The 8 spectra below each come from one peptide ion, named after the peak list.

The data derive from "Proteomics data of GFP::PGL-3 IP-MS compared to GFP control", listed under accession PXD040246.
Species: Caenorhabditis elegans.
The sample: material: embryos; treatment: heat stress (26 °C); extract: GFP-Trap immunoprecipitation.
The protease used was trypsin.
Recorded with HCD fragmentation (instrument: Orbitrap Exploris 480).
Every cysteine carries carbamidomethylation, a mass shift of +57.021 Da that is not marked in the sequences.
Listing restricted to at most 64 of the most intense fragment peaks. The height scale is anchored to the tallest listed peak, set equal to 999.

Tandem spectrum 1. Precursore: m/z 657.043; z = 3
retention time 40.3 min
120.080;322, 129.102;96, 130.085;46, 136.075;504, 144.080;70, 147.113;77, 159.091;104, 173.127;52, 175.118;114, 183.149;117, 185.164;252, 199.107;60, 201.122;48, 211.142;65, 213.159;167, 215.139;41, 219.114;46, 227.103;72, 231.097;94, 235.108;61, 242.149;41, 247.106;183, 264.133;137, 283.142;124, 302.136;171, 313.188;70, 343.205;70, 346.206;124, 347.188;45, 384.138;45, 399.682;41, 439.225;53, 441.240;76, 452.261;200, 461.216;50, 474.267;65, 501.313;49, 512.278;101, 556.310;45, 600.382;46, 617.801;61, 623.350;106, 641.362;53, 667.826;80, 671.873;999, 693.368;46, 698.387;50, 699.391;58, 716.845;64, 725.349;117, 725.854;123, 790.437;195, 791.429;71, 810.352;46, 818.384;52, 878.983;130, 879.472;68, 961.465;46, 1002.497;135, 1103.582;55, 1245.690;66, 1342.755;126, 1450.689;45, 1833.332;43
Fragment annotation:
immonium Y	136.075
y1	175.118
a2	185.164
b2	213.159
internal TEA	302.136
y4	501.313
y5	600.382
y10^2	623.350
y11^2	671.873
y15^2	878.983
y10	1245.690
y11	1342.755
Best candidate: VLTEAIPPKQEYVINVR - 90%
Cleavages seen: 6 of 16; Organism: Caenorhabditis elegans; Stretches of unproven order: V1-L2, T3-I6, P8-Y12, I14-V16

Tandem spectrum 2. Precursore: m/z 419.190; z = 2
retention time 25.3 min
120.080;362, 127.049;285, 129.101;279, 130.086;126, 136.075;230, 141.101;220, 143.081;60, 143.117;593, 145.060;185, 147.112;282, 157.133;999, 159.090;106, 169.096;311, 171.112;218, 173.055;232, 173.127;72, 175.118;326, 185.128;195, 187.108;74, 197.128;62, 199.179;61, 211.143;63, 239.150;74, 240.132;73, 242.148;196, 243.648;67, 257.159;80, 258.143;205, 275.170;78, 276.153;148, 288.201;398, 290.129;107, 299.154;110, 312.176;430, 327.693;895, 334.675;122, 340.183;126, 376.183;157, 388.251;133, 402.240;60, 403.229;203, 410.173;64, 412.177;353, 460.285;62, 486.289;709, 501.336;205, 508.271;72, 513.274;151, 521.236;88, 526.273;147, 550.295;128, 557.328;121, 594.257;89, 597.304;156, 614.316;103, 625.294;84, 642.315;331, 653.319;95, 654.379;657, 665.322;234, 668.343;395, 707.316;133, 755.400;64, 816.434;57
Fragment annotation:
immonium F	120.080
a2	145.060
b2	173.055
y1	175.118
y2	288.201
y3	403.229
y4	550.295
y5	665.322
Best candidate: GDDFDIR - 98%
Cleavages seen: 5 of 6; Organism: Caenorhabditis elegans; Stretches of unproven order: G1-D2

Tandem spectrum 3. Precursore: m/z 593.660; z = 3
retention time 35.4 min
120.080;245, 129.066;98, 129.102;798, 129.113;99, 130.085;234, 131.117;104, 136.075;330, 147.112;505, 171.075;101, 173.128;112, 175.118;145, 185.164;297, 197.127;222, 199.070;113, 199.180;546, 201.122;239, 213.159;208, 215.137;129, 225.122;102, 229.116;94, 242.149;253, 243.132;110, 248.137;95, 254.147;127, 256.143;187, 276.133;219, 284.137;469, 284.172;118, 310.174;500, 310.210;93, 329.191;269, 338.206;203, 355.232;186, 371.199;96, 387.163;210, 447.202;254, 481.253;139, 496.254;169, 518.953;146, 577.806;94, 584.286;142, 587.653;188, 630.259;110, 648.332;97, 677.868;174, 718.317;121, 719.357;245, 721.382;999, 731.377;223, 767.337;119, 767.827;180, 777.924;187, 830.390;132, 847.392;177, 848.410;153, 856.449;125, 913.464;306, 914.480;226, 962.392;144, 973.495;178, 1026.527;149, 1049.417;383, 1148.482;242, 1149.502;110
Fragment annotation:
y1-H2O	129.102
y1-NH3	130.085
y1	147.112
a2	197.127
b2	225.122
a3	310.210
b3	338.206
y13^3	518.953
y9^2	577.806
parent-H2O^3	587.653
y11^2	677.868
y12^2	721.382
y13^2	777.924
y8	1026.527
Best candidate: (pyro)-QLISSLKHEENELKK - 90%
Cleavages seen: 6 of 14; Organism: Caenorhabditis elegans; Stretches of unproven order: Q1-L2, S5-L6, H8-K14

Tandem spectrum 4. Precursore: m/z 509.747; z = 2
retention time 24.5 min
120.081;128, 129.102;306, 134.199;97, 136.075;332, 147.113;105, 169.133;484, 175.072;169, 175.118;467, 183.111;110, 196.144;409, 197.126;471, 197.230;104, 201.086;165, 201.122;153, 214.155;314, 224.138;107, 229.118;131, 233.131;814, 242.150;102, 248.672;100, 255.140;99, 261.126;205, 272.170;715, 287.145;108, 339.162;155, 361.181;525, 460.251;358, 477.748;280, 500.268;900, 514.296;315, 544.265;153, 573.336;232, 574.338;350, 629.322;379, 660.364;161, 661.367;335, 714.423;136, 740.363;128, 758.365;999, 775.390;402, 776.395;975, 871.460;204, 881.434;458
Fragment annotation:
y1	175.118
b2-CH4SO	197.126
a2	233.131
b2	261.126
y2	272.170
parent-CH4SO^2	477.748
y4	514.296
y5	629.322
y6	758.365
Best candidate: M(ox)IEDLEPR - 99%
Cleavages seen: 5 of 7; Organism: Caenorhabditis elegans; Stretches of unproven order: M1-I2, L5-E6

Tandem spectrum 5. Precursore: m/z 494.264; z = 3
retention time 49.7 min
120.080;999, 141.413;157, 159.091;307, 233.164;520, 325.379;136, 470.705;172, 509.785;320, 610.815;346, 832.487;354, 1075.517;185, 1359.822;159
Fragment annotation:
immonium F	120.080
immonium W	159.091
a2	233.164
y8^2	509.785
y10^2	610.815
y7	832.487
Best candidate: FLSDWSTDLLKR - 90%
Cleavages seen: 3 of 11; Organism: Caenorhabditis elegans; Stretches of unproven order: F1-L2, S3-D4, S6-R12

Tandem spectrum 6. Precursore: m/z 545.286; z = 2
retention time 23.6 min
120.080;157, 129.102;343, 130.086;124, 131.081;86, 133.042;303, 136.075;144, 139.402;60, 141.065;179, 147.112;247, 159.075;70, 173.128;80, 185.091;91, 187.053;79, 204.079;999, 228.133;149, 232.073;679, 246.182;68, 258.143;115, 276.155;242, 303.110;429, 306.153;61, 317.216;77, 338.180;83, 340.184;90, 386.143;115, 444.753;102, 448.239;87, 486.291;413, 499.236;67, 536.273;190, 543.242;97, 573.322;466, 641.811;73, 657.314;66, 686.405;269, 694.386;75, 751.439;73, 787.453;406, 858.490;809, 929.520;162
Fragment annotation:
y1-H2O	129.102
y1-NH3	130.086
a1	133.042
y1	147.112
internal SP	185.091
a2	204.079
b2	232.073
y2-H2O	258.143
y2	276.155
b3	303.110
internal PIE	340.184
b4-H2O	386.143
y4	486.291
b5-H2O	499.236
parent-H2O^2	536.273
y5	573.322
y6	686.405
y7	787.453
y8	858.490
y9	929.520
Best candidate: CAATISPIEK - 99%
Cleavages seen: 8 of 9; Organism: Caenorhabditis elegans; Stretches of unproven order: P7-I8

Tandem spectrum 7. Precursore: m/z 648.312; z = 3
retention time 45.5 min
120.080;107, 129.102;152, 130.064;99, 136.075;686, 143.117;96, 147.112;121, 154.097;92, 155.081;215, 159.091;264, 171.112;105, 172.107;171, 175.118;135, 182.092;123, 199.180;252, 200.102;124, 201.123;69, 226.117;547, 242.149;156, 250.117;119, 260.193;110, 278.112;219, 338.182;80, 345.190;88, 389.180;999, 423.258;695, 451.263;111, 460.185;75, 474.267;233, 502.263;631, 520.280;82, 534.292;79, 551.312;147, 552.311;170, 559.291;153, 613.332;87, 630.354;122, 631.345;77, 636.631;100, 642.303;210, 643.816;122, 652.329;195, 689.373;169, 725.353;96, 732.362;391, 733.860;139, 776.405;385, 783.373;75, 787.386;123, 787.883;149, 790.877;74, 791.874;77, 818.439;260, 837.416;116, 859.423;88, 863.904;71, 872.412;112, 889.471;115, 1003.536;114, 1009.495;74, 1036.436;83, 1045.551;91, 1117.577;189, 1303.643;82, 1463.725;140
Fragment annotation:
immonium Y	136.075
immonium W	159.091
a2	172.107
y1	175.118
b2-H2O	182.092
b2	200.102
internal LS	201.123
internal YN-CO	250.117
internal YN	278.112
y2	338.182
y5^2	345.190
y3	451.263
b4-NH3	460.185
y8^2	502.263
y4	552.311
y9^2	559.291
parent-H2O^3	642.303
y10-NH3^2	643.816
y10^2	652.329
y5	689.373
y11-NH3^2	725.353
y11^2	733.860
y6	776.405
y12^2	790.877
y13-NH3^2	863.904
y13^2	872.412
y8	1003.536
b8-H2O	1036.436
y9	1117.577
y10	1303.643
Best candidate: QAYNYWNNLSHTLYR - 99%
Cleavages seen: 12 of 14; Organism: Caenorhabditis elegans; Stretches of unproven order: Q1-A2, N8-L9

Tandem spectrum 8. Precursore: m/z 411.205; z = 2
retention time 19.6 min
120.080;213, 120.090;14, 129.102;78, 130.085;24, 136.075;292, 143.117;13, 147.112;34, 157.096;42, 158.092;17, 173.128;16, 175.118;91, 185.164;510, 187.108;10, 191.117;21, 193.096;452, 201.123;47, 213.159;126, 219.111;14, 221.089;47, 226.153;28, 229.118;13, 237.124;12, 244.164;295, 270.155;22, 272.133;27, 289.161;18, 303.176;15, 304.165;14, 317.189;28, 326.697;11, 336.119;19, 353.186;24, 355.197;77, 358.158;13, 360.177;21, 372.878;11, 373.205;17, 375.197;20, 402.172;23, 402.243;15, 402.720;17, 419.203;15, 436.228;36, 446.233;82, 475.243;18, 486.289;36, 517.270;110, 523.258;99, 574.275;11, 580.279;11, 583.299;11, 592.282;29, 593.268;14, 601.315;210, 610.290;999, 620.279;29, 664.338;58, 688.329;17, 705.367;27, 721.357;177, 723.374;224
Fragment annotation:
y1-H2O	129.102
y1-NH3	130.085
immonium Y	136.075
y1	147.112
a2	193.096
b2	221.089
y2-H2O	226.153
y2	244.164
b3	336.119
y3-H2O	355.197
internal DIE	358.158
y3	373.205
y4	486.289
y5-H2O	583.299
y5	601.315
Best candidate: GYDIEPK - 99%
Cleavages seen: 5 of 6; Organism: Caenorhabditis elegans; Stretches of unproven order: G1-Y2